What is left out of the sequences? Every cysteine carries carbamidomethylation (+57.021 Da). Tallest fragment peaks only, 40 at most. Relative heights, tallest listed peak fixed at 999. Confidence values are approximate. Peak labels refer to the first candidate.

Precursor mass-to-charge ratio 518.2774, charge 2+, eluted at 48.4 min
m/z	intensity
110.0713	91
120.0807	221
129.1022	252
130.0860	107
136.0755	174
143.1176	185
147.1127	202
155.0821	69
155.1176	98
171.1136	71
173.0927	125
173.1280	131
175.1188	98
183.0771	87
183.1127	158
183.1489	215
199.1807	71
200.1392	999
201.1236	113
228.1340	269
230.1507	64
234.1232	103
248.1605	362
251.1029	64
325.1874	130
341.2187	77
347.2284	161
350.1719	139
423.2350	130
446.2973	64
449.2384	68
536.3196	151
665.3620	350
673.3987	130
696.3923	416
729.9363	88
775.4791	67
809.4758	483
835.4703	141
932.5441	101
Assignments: y1 +R (175.12), y3 +TF (423.24), y4 +I (536.32), y5 +E (665.36), y7 +GI (835.47), b2-H2O (183.08), a2 (173.09), immonium F (120.08)
Call: EAGIEITFR
Probability correct: 99%
Modified residues: none
Formula: C46H74N12O15
Monoisotopic mass: 1034.5397 Da
Error: +0.6 ppm
Intensity explained: 19%
Bond coverage: 5 of 8
Neutral mass: 1034.540 Da

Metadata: Organisms in this study: Homo sapiens and Mus musculus. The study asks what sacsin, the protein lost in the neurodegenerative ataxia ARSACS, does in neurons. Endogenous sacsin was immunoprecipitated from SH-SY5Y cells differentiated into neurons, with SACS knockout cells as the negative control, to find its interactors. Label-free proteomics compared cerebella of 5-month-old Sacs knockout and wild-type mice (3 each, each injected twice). Sample conditions: strain: C57BL/6; material: cerebellum; genotype: Sacs knockout; extract: whole tissue lysate (8 M urea); method: Orbitrap Exploris 480. Enzyme: trypsin. Fragmentation was carried out by HCD.